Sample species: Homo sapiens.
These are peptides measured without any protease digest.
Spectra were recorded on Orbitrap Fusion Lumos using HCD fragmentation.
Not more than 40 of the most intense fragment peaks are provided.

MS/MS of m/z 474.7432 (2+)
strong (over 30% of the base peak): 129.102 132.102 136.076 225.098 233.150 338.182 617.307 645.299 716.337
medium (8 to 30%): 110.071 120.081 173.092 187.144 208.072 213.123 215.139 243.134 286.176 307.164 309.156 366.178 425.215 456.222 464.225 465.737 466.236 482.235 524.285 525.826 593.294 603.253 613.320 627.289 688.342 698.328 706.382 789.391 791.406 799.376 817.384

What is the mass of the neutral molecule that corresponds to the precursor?
M = (m/z − 1.00728) × 2 = 947.472 Da.

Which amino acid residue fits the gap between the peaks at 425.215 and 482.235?
Gap 57.020: glycine (G), residue mass 57.021.

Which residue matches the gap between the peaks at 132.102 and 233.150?
Gap of 101.048 observed, consistent with residue mass 101.048 for threonine (T).

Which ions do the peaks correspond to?
mz,ion
132.102,y1
233.150,y2
225.098,b2
338.182,b3
425.215,b4
482.235,b5
645.299,b6
716.337,b7
817.384,b8
215.139,y2-H2O
286.176,y3-H2O
593.294,y6-H2O
706.382,y7-H2O
464.225,b5-H2O
627.289,b6-H2O
698.328,b7-H2O
799.376,b8-H2O
617.307,a6
688.342,a7
789.391,a8
465.737,precursor-H2O++
173.092,internal AT
110.071,H immonium
136.076,Y immonium
466.236,precursor-H2O++ 13C

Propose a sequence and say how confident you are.
SHISGYATL
Confidence in the match: 0.99